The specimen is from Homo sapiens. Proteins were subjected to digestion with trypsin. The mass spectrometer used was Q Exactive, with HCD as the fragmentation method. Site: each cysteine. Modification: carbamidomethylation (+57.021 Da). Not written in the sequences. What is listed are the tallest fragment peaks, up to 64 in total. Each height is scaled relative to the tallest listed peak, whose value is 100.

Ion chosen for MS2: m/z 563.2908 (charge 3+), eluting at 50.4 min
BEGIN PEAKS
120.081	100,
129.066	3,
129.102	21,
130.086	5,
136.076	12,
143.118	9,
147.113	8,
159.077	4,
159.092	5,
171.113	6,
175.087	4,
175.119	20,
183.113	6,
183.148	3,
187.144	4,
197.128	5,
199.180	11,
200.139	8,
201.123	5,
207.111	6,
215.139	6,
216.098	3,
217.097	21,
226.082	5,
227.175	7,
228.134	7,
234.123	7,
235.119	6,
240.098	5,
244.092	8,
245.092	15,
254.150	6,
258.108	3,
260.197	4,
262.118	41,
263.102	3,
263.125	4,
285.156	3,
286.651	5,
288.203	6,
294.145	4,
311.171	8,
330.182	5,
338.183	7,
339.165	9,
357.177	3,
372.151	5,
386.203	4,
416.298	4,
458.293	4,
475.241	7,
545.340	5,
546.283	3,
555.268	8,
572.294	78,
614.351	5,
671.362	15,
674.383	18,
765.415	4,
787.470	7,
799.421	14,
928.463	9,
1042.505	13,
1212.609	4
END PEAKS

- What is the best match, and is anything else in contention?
  FNLTGLNEQVPHYR 99%

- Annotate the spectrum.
  - 120.081: imm F
- 572.294: y4+
- 262.118: b2+
- 175.119: y1+
- 245.092: b2-NH3+
- 671.362: y5+
- 799.421: y6+
- 1042.505: y8+
- 136.076: imm Y
- 143.118: internal-GL-CO
- 339.165: internal-LNE-H2O
- 928.463: y7+
- 200.139: internal-NL-CO
- 244.092: internal-NE
- 555.268: y4-NH3+
- 338.183: y2+
- 228.134: internal-NL
- 475.241: y3+
- 234.123: a2+
- 235.119: internal-PH
- 171.113: internal-GL
- 215.139: internal-LT
- 372.151: internal-NEQ
- 197.128: internal-VP
- 286.651: y4++
- 240.098: internal-EQ-H2O
- 226.082: internal-NE-H2O
- 187.144: internal-LT-CO
- 159.077: internal-TG
- 1212.609: y10+
- 386.203: internal-NLTG
- 357.177: internal-LNE
- 216.098: internal-NE-CO
- 285.156: internal-GLN
- 258.108: internal-EQ

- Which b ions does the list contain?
  b2.

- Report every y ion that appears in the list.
  y1, y2, y3, y4, y5, y6, y7, y8 and y10.

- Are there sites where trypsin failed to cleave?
  Missed cleavages: none.

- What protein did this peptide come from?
  Casein kinase II subunit beta (CSNK2B, P67870), residues 34 to 47.